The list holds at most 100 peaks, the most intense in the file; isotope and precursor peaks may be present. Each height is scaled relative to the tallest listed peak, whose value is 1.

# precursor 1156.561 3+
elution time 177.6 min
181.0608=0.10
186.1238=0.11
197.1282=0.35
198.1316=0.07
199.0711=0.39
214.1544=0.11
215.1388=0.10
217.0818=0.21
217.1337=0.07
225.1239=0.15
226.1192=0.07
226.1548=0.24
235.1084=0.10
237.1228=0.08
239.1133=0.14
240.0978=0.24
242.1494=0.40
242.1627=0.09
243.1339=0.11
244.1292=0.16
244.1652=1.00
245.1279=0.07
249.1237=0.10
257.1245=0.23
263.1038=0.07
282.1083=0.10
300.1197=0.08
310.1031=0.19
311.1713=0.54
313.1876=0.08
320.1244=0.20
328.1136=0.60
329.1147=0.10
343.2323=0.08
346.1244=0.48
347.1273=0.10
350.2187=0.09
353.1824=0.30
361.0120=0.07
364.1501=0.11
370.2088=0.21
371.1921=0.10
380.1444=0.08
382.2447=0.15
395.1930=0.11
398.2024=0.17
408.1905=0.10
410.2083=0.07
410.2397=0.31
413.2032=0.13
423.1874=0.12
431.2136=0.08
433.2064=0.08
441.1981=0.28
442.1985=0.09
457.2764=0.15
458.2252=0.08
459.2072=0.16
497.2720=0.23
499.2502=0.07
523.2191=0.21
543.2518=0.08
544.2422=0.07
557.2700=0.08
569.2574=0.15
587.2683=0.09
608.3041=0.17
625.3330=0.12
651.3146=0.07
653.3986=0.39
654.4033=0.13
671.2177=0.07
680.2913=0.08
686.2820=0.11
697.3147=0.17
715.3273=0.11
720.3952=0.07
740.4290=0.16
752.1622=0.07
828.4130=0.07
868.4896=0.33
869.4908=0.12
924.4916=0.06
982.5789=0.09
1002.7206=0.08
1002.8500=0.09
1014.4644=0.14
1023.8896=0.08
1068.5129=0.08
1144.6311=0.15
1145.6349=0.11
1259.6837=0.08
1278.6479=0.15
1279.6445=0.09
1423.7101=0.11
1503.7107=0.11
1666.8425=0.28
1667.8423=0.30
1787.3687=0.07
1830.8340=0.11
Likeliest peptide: ESELQQLGFDFTYDKPFYDYLGASPVNVPK 0.99
Modifications: none | Calculated monoisotopic mass: 3466.6609 Da | Bond coverage: 14 of 29 | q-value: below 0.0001 | Measured neutral mass: 3466.661 Da
Fragment matches: b2-H2O at 199.0711 | b2 at 217.0818 | y2-H2O at 226.1548 | internal LGA at 242.1494 | y2 at 244.1652 | internal PVN at 311.1713 | internal VNV at 313.1876 | internal GFD at 320.1244 | b3-H2O at 328.1136 | b3-H2O isotope at 329.1147 | y3 at 343.2323 | b3 at 346.1244 | b3 isotope at 347.1273 | internal ELQ-H2O at 353.1824 | internal DFT at 364.1501 | internal LQQ at 370.2088 | internal ELQ at 371.1921 | internal TYD at 380.1444 | internal SPVN at 398.2024 | internal PFY at 408.1905 | internal PVNV at 410.2397 | a4 at 431.2136 | internal LGFD at 433.2064 | b4-H2O at 441.1981 | b4-H2O isotope at 442.1985 | y4 at 457.2764 | internal SELQ at 458.2252 | b4 at 459.2072 | internal ELQQ at 499.2502 | internal PFYD at 523.2191 | b5-H2O at 569.2574 | b5 at 587.2683 | y6 at 653.3986 | y6 isotope at 654.4033 | internal PFYDY at 686.2820 | b6-H2O at 697.3147 | b6 at 715.3273 | y7 at 740.4290 | b7 at 828.4130 | y9 at 868.4896 | y9 isotope at 869.4908 | b17-H2O²⁺ at 1014.4644 | y11 at 1144.6311 | y11 isotope at 1145.6349 | y15 at 1666.8425 | y15 isotope at 1667.8423

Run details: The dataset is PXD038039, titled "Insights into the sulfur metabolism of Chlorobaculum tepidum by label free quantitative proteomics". Sample species: Chlorobaculum tepidum TLS. Recorded for this sample: material: whole cell lysate; time: 40 hours post incubation. Proteolytic enzyme: trypsin. Fragmentation = HCD.